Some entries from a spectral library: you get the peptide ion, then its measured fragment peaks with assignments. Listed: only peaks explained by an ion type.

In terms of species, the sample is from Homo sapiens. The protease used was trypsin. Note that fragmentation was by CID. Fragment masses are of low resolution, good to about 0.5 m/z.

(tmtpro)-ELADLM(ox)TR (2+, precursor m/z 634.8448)
1. 434.23 Th, 132 "b1"
2. 536.30 Th, 798 "y4"
3. 537.29 Th, 162 "y4 M+1"
4. 618.39 Th, 170 "b3"
5. 625.79 Th, 239 "parent-H2O++"
6. 733.39 Th, 999 "b4"
7. 734.35 Th, 139 "b4 M+1"
Confidence: 98%

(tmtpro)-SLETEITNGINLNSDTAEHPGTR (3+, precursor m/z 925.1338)
1. 430.29 Th, 999 "y4"
2. 431.26 Th, 214 "y4 M+1"
3. 505.39 Th, 99 "b2"
4. 549.30 Th, 104 "y5-H2O"
5. 550.31 Th, 104 "y5-NH3"
6. 567.36 Th, 504 "y5"
7. 568.31 Th, 180 "y5 M+1"
8. 634.38 Th, 274 "b3"
9. 635.41 Th, 87 "b3 M+1"
10. 696.35 Th, 194 "y6"
11. 697.30 Th, 100 "y6 M+1"
12. 706.32 Th, 101 "y13++"
13. 735.45 Th, 96 "b4"
14. 767.38 Th, 222 "y7"
15. 768.46 Th, 88 "y7 M+1"
16. 791.40 Th, 120 "y15++"
17. 795.93 Th, 230 "b12++"
18. 864.51 Th, 626 "b5"
19. 865.50 Th, 325 "b5 M+1"
20. 868.46 Th, 359 "y8"
21. 869.46 Th, 217 "y8 M+1"
22. 899.09 Th, 88 "y17++"
23. 977.56 Th, 664 "b6"
24. 978.56 Th, 370 "b6 M+1"
25. 983.48 Th, 193 "y9"
26. 984.43 Th, 97 "y9 M+1"
27. 1070.51 Th, 355 "y10"
28. 1071.50 Th, 209 "y10 M+1"
29. 1078.64 Th, 310 "b7"
30. 1079.56 Th, 157 "b7 M+1"
31. 1173.05 Th, 784 "b19++"
32. 1184.54 Th, 548 "y11"
33. 1185.52 Th, 392 "y11 M+1"
34. 1192.65 Th, 194 "b8"
35. 1193.59 Th, 155 "b8 M+1"
36. 1249.67 Th, 254 "b9 or b21++"
37. 1297.65 Th, 158 "y12"
38. 1298.59 Th, 160 "y12 M+1"
39. 1362.74 Th, 353 "b10"
40. 1363.72 Th, 281 "b10 M+1"
41. 1411.65 Th, 429 "y13"
42. 1412.64 Th, 402 "y13 M+1"
43. 1589.83 Th, 115 "b12"
44. 1590.85 Th, 94 "b12 M+1"
Confidence: 99%

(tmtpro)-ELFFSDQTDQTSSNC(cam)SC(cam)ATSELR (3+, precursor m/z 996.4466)
1. 417.22 Th, 116 "y3"
2. 434.21 Th, 105 "b1"
3. 504.28 Th, 290 "y4"
4. 547.29 Th, 118 "b2"
5. 605.31 Th, 205 "y5"
6. 636.75 Th, 102 "b8++"
7. 676.33 Th, 241 "y6"
8. 694.37 Th, 217 "b3"
9. 800.82 Th, 132 "y14++"
10. 809.36 Th, 604 "b11++"
11. 836.47 Th, 199 "y7"
12. 837.32 Th, 126 "y7 M+1"
13. 841.38 Th, 185 "b4"
14. 858.41 Th, 104 "y15++"
15. 923.43 Th, 332 "y8"
16. 924.42 Th, 209 "y8 M+1"
17. 928.47 Th, 148 "b5"
18. 1083.40 Th, 175 "y9"
19. 1147.42 Th, 113 "y20++ or b17-H2O++"
20. 1154.53 Th, 117 "b7-NH3"
21. 1171.57 Th, 125 "b7"
22. 1172.55 Th, 106 "b7 M+1"
23. 1197.45 Th, 150 "y10"
24. 1254.57 Th, 124 "b8-H2O"
25. 1255.60 Th, 999 "b8-NH3"
26. 1256.52 Th, 507 "b8-NH3 M+1"
27. 1272.54 Th, 159 "b8"
28. 1284.66 Th, 130 "y11"
29. 1371.53 Th, 165 "y12"
Confidence: 99%

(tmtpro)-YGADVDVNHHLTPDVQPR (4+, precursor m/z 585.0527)
1. 356.16 Th, 332 "y6++ or b4++"
2. 468.28 Th, 71 "b1"
3. 499.29 Th, 172 "y4"
4. 525.24 Th, 99 "b2"
5. 543.34 Th, 735 "y14+++ or b12+++"
6. 596.35 Th, 101 "b3"
7. 614.32 Th, 111 "y5"
8. 657.30 Th, 69 "y11++"
9. 706.82 Th, 170 "y12++ or b10++"
10. 711.37 Th, 999 "y6 or b4"
11. 764.32 Th, 213 "y13++"
12. 813.90 Th, 224 "y14++ or b12++"
13. 925.49 Th, 101 "y8 or b6"
Confidence: 95%